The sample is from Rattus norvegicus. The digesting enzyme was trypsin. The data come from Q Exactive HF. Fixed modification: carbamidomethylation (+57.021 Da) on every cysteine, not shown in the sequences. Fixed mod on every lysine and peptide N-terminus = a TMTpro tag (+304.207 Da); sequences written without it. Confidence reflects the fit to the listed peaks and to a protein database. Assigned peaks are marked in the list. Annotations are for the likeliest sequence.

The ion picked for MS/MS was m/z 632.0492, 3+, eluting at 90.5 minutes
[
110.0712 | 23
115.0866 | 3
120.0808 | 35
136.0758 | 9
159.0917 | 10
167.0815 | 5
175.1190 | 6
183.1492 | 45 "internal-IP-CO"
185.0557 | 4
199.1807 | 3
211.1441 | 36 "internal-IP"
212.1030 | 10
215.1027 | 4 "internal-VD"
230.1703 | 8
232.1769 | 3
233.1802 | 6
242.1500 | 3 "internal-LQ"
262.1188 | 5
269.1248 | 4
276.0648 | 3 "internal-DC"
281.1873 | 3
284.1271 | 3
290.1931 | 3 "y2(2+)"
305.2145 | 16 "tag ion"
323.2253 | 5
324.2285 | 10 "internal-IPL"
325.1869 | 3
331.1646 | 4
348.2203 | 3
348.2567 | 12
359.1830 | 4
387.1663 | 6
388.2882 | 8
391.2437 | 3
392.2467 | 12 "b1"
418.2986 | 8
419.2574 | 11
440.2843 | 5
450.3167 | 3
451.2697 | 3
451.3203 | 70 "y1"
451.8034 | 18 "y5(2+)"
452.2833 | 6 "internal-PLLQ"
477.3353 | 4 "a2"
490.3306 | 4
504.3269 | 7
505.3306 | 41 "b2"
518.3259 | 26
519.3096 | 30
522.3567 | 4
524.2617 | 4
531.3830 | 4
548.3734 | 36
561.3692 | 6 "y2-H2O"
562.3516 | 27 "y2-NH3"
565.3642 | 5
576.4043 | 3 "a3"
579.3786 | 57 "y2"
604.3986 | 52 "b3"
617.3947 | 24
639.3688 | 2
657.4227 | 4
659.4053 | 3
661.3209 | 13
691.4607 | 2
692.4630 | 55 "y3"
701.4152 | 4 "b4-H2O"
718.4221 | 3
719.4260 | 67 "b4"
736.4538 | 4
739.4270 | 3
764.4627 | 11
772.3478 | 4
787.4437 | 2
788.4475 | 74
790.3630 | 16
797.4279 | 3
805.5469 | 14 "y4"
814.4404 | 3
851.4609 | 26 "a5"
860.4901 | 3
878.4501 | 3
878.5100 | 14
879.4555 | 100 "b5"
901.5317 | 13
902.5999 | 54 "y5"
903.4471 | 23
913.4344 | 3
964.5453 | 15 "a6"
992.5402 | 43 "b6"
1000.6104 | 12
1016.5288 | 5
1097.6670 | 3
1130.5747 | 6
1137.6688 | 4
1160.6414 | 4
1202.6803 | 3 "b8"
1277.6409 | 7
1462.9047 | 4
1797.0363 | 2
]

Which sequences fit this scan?
SLVDCIPLLQK, 0.99

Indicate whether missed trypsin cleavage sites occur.
The peptide contains none.

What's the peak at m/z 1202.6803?
m/z 1202.6803 corresponds to b8, i.e. the first 8 residues (SLVDCIPL), charge 1+.

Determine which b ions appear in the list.
b1, b2, b3, b4, b5, b6 and b8.

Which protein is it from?
Huntingtin (Htt, P51111), residues 774 to 784.